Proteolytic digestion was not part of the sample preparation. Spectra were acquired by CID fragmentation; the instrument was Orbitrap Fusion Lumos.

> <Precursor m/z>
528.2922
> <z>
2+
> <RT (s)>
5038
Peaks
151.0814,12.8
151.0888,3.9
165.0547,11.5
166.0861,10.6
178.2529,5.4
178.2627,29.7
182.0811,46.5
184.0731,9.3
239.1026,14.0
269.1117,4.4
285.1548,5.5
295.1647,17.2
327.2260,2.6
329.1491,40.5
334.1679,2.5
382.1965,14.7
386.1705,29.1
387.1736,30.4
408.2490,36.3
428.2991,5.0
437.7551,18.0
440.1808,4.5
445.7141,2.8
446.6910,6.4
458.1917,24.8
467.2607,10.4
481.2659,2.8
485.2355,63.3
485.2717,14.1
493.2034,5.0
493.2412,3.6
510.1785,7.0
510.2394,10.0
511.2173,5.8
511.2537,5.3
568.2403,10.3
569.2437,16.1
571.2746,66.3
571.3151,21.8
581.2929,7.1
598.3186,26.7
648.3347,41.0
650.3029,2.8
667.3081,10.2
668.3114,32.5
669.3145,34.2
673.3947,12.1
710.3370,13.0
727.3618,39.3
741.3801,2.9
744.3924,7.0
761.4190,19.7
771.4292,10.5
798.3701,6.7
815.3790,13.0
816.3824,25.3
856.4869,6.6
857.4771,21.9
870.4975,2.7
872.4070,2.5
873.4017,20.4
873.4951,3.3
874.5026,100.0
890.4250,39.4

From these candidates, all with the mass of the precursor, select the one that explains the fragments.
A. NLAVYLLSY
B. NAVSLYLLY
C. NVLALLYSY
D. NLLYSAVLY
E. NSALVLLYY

Answer: B
In terms of matched b and y ions, the counts are 4 for A, 11 for B, 3 for C, 4 for D and 4 for E.

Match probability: 99%
Peak identities:
  874.5026 b8
  182.0811 y1
  648.3347 b6
  408.2490 y3
  857.4771 b8-17
  571.3151 y4
  761.4190 b7
  295.1647 y2
  485.2717 b5
  771.4292 y6
  467.2607 b5-18
  744.3924 b7-17
  856.4869 b8-18
  285.1548 b3
  870.4975 y7
Probable co-eluting peptide: FFTGDVFGY/2 at m/z 526.74, with y2 239.1026, y3 386.1705, y4 485.2355, b5 568.2403, b6 667.3081